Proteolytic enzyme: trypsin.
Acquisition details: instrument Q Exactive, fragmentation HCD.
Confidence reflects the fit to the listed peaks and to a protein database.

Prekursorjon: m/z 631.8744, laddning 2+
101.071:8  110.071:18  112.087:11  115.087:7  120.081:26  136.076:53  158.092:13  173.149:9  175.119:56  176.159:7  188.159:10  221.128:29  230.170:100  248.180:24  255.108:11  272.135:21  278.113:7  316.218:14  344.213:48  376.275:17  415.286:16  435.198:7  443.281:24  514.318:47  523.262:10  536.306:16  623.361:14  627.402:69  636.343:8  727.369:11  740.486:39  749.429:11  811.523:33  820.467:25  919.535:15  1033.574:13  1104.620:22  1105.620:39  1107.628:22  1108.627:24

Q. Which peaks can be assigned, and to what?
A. Imm-R-NH3 at 112.09; Imm-Y at 136.08; y1-NH3+ at 158.09; y1+ at 175.12; intact tag at 230.17; y2-NH3+ at 272.14; internal YN at 278.11; a1+ at 316.22; b1+ at 344.21; a2+ at 415.29; y3-NH3+ at 435.20; b2+ at 443.28; b3+ at 514.32; y4+ at 523.26; p-NH3++ at 623.36; b4+ at 627.40; y5+ at 636.34; b5+ at 740.49; y6+ at 749.43; b6+ at 811.52; y7+ at 820.47; y8+ at 919.54

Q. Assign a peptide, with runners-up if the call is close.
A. [+229.1629]-NVALLAYNR
Probability correct: 0.99

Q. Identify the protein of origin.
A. Prenylcysteine oxidase 1-like (Pcyox1l, Q8C7K6), residues 466 to 474.

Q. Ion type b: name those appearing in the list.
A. b1, b2, b3, b4, b5 and b6.